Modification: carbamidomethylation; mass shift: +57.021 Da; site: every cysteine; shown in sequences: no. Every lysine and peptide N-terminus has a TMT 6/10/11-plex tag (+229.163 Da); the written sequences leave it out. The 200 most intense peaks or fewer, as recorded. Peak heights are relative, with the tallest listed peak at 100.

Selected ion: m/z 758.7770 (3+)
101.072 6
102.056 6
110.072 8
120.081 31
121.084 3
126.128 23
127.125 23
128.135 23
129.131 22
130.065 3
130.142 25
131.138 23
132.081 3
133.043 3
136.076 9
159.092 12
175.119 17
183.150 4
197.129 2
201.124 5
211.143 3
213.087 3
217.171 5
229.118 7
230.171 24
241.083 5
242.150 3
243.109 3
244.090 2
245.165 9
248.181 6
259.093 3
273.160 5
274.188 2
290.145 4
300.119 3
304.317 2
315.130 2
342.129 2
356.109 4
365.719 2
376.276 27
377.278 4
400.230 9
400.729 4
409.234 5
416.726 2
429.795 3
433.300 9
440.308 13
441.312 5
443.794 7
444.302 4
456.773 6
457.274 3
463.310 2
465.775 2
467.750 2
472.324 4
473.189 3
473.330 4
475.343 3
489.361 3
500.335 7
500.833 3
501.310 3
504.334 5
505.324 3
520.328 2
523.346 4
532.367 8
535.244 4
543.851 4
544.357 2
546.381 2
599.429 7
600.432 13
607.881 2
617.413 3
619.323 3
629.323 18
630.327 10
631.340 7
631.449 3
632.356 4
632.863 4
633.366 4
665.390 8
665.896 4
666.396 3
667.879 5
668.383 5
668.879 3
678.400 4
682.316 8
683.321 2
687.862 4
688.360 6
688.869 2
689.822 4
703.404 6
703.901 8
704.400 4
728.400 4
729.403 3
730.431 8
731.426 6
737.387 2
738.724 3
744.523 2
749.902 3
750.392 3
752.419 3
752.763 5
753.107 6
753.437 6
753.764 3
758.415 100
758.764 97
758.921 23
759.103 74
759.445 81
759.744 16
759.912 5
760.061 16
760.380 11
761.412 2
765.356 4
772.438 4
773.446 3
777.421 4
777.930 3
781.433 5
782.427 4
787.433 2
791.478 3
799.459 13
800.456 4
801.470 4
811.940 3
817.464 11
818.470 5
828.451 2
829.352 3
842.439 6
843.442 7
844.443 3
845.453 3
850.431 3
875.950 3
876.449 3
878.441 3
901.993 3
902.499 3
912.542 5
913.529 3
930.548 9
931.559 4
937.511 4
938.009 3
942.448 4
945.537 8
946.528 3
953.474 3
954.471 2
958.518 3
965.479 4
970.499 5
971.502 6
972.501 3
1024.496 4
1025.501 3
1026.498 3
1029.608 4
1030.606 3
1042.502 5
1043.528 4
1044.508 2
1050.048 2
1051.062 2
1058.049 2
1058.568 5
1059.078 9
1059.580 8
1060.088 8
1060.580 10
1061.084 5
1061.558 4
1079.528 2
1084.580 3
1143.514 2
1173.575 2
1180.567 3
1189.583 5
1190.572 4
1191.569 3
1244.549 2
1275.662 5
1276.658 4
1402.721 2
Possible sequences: {"KEGLISQDGSSLEALLR": 0.99}
Elemental formula: C93[13C]8H174N24[15N]2O32
Precursor mass error: +4.2 ppm
Explained intensity: 21%
Bond coverage: 9 of 16
Stretches of unproven order: K1-L4, G9-S10, S11-E13
Peak labels:
101.072 Imm-Q
102.056 Imm-E
126.128 tag reporter
127.125 tag reporter
128.135 tag reporter
129.131 tag reporter
130.142 tag reporter
131.138 tag reporter
175.119 y1
230.171 intact tag
443.794 b4²⁺
472.324 y4
500.335 b5²⁺
500.833 b5²⁺ M+1
543.851 b6²⁺
544.357 b6²⁺ M+1
607.881 b7²⁺
629.323 y12-H2O²⁺
665.390 b8²⁺
665.896 b8²⁺ M+1
666.396 b8²⁺ M+2
752.763 precursor-H2O³⁺
753.107 precursor-NH3³⁺
753.437 precursor-NH3³⁺ M+1
772.438 b11-NH3²⁺
801.470 y7
901.993 b13²⁺
902.499 b13²⁺ M+1
937.511 b14²⁺
938.009 b14²⁺ M+1
945.537 y9
1043.528 y10-NH3
1275.662 y12
1276.658 y12 M+1

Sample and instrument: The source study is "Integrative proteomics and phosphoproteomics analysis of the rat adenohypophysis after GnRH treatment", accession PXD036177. Derived from Rattus norvegicus. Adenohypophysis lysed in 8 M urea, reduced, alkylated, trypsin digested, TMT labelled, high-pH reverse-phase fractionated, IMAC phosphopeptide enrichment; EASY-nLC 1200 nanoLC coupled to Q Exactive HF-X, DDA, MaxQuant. Digestion was done with trypsin. The technique used to fragment the peptides was HCD.